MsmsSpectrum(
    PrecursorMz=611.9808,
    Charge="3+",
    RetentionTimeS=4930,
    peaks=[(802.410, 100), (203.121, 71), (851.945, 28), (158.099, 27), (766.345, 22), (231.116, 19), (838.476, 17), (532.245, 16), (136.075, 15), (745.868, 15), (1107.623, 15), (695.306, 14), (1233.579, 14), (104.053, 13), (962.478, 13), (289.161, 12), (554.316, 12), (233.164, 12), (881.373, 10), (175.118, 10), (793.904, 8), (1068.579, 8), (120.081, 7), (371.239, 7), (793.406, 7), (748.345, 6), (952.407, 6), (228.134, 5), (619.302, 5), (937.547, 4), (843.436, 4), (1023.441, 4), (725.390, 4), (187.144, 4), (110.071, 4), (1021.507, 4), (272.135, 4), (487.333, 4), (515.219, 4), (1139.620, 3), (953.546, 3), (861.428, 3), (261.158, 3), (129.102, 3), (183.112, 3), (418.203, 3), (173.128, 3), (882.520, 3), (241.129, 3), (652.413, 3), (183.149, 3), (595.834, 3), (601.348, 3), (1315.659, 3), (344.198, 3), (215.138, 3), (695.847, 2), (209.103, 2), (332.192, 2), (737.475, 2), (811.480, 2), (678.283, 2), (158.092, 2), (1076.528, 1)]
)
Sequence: MVLTRPIAADAYNENR
Estimated confidence: 99%
Other possibilities: none found
Chemical formula: C78H128N24O25S | Calculated monoisotopic mass: 1832.9203 Da | Matched intensity: 71% | Backbone bonds with an ion: 13 of 15 | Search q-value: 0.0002 | Observed mass: 1832.921 Da
Labelled peaks:
y14++: 802.410
a2: 203.121
y15++: 851.945
y6: 766.345
b2: 231.116
y4: 532.245
immonium Y: 136.075
y13++: 745.868
y5: 695.306
y11: 1233.579
immonium M: 104.053
y2: 289.161
y7: 881.373
y1: 175.118
y14-NH3++: 793.904
b10: 1068.579
int(LTR): 371.239
y14-H2O++: 793.406
y8: 952.407
y15-NH3++: 843.436
y9: 1023.441
int(LT-CO): 187.144
y2-NH3: 272.135
y4-NH3: 515.219
b11: 1139.620
y3: 418.203
b8: 882.520
b5: 601.348
b3: 344.198
int(LT): 215.138
b7: 811.480
y5-NH3: 678.283
y1-NH3: 158.092

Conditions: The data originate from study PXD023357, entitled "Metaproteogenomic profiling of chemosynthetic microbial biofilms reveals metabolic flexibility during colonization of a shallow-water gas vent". Experimental condition: organism: microbial mat metagenome (Epsilon- and Gammaproteobacteria); material: filamentous microbial biofilm; setting: shallow-water marine gas vent, about 3 m depth; extract: total protein, Laemmli buffer and urea, in-gel trypsin digest; method: label-free nanoLC-MS/MS, C18, Q Exactive HF, data-dependent acquisition. The digestion used trypsin.